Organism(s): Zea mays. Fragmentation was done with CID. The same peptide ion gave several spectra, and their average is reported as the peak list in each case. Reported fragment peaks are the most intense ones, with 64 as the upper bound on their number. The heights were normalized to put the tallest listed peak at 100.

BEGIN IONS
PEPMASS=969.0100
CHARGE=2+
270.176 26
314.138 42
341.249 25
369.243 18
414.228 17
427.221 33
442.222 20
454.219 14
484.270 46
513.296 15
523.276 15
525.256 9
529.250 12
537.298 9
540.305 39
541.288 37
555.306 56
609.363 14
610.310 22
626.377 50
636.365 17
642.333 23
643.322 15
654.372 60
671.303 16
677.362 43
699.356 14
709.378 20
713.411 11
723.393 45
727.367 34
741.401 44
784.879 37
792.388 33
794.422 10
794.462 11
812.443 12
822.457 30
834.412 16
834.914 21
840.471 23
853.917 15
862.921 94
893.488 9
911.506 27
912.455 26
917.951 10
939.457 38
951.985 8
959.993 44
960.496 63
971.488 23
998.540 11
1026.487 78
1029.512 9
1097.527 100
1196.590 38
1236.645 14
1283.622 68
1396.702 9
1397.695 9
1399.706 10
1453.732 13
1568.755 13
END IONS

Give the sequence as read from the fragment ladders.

From precursor m/z 969.0100 and charge 2+, the neutral mass comes to 1936.005 Da.

y ions in order from the C-terminus, measured from water plus a proton (19.018):
y? 314.138: +295.120 = a stretch that the mass alone does not identify
y? 427.221: +113.083 = L/I
y? 540.305: +113.084 = L/I
y? 677.362: +137.057 = H
y? 792.388: +115.026 = D
y? 939.457: +147.069 = F
y? 1026.487: +87.030 = S
y? 1097.527: +71.040 = A
y? 1196.590: +99.063 = V
y? 1283.622: +87.032 = S
y? 1396.702: +113.080 = L/I
y? 1453.732: +57.030 = G
y? 1568.755: +115.023 = D
From: last y ion; to: whole peptide (MH+); difference: 368.26 = a stretch that the mass alone does not identify

Here is the b series, read from the N-terminus and starting from a proton (1.007):
b? 270.176: +269.169 = tentatively L/I + R, order unknown
b? 369.243: +99.067 = V
b? 484.270: +115.027 = D
b? 541.288: +57.018 = G
b? 654.372: +113.084 = L/I
b? 741.401: +87.029 = S
b? 840.471: +99.070 = V
b? 911.506: +71.035 = A
b? 998.540: +87.034 = S
b? 1397.695: +399.155 = a stretch that the mass alone does not identify

Putting the steps together: [269.169 Da]VDGLSVASFDHLL[295.120 Da]. This is not a full sequence. Read L as L or I.

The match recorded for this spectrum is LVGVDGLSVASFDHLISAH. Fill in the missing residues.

269.169 = LVG (calculated 269.174)
295.120 = SAH (calculated 295.128)
The whole peptide comes to 1936.005 Da, against 1936.005 measured.

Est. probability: 0.99
Fragment matches: {"b3": 270.176, "y3": 314.138, "a4": 341.249, "b4": 369.243, "y4": 427.221, "b5": 484.270, "a6": 513.296, "b6-H2O": 523.276, "y5": 540.305, "b6": 541.288, "a7": 626.377, "b7-H2O": 636.365, "b7": 654.372, "y6": 677.362, "b14(2+)": 699.356, "a8": 713.411, "b8-H2O": 723.393, "y14(2+)": 727.367, "b8": 741.401, "y15(2+)": 784.879, "y7": 792.388, "b16(2+)": 812.443, "b9-H2O": 822.457, "y16(2+)": 834.412, "y16(2+) isotope": 834.914, "b9": 840.471, "y17-H2O(2+)": 853.917, "y17(2+)": 862.921, "b10-H2O": 893.488, "b10": 911.506, "y18(2+)": 912.455, "y8": 939.457, "precursor-H2O(2+)": 959.993, "precursor-NH3(2+)": 960.496, "b11": 998.540, "y9": 1026.487, "y10": 1097.527, "y11": 1196.590, "y12": 1283.622, "y13": 1396.702, "b14": 1397.695, "y14": 1453.732, "y15": 1568.755}